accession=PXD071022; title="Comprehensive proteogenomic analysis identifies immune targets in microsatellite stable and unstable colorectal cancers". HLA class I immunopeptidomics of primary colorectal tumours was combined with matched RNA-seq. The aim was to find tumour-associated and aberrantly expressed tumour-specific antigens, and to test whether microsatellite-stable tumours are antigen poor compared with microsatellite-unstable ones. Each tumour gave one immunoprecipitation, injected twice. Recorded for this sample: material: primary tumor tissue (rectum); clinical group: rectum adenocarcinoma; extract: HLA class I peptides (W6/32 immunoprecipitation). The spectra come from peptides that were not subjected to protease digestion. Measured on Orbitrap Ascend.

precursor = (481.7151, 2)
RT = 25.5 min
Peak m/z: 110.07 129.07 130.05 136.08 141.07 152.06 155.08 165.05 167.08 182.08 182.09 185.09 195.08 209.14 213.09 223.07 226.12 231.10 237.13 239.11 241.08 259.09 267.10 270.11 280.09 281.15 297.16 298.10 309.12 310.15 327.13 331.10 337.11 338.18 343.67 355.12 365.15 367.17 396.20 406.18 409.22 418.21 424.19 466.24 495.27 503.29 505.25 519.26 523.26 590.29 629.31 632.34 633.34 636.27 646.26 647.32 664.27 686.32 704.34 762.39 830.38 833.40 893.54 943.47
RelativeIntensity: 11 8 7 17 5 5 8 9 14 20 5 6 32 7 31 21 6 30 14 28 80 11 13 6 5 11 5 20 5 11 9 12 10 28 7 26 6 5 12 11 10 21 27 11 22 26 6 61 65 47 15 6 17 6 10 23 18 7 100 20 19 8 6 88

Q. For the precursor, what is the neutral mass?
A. 961.416 Da [(m/z − 1.00728) × 2].

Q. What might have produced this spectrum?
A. EEGGATHVY (prob. 99%)

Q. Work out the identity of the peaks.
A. 182.08 -> y1+, 281.15 -> y2+, 418.21 -> y3+, 519.26 -> y4+, 590.29 -> y5+, 647.32 -> y6+, 704.34 -> y7+, 259.09 -> b2+, 629.31 -> y6-H2O+, 686.32 -> y7-H2O+, 343.67 -> y7-H2O++, 241.08 -> b2-H2O+, 298.10 -> b3-H2O+, 355.12 -> b4-H2O+, 664.27 -> b7-H2O+, 231.10 -> a2+, 129.07 -> int. GA, 209.14 -> int. HV-CO, 237.13 -> int. HV, 239.11 -> int. TH, 310.15 -> int. ATH, 338.18 -> int. THV, 367.17 -> int. GATH, 409.22 -> int. ATHV, 110.07 -> imm(H), 136.08 -> imm(Y)

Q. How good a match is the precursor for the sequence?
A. The error is +1.6 ppm, given a calculated m/z of 481.7143.

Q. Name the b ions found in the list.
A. b2.

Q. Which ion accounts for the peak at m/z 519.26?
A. m/z 519.26, ion y4+, the last 4 residues (THVY), charge 1+.